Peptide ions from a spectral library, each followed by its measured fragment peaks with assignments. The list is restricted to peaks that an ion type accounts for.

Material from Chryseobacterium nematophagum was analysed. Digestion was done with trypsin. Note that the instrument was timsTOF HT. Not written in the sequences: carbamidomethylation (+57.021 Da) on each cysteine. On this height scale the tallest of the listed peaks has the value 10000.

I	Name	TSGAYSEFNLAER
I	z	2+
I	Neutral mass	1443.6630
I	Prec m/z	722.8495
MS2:
(228.099, 215) [b3-H2O]
(246.107, 247) [b3]
(289.148, 339) [a4]
(299.136, 210) [b4-H2O]
(304.160, 236) [y2]
(317.146, 1035) [b4]
(375.199, 660) [y3]
(379.162, 227) [int. SGAY]
(452.214, 611) [a5]
(462.198, 505) [b5-H2O]
(480.208, 689) [b5]
(488.283, 540) [y4]
(539.245, 135) [a6]
(549.231, 201) [b6-H2O]
(567.241, 177) [b6]
(602.325, 1663) [y5]
(628.799, 132) [y11(2+)]
(668.290, 121) [a7]
(678.276, 215) [b7-H2O]
(696.285, 160) [b7]
(749.394, 3979) [y6]
(860.423, 272) [y7-H2O]
(878.437, 3459) [y7]
(947.453, 461) [y8-H2O]
(957.395, 125) [b9]
(965.469, 10000) [y8]
(1070.483, 162) [b10]
(1110.526, 263) [y9-H2O]
(1128.533, 5815) [y9]
(1181.560, 152) [y10-H2O]
(1199.569, 933) [y10]
(1238.582, 465) [y11-H2O]
(1256.592, 1642) [y11]
(1270.555, 126) [b12]
(1325.615, 368) [y12-H2O]
(1343.624, 522) [y12]
END
Posterior probability: 90%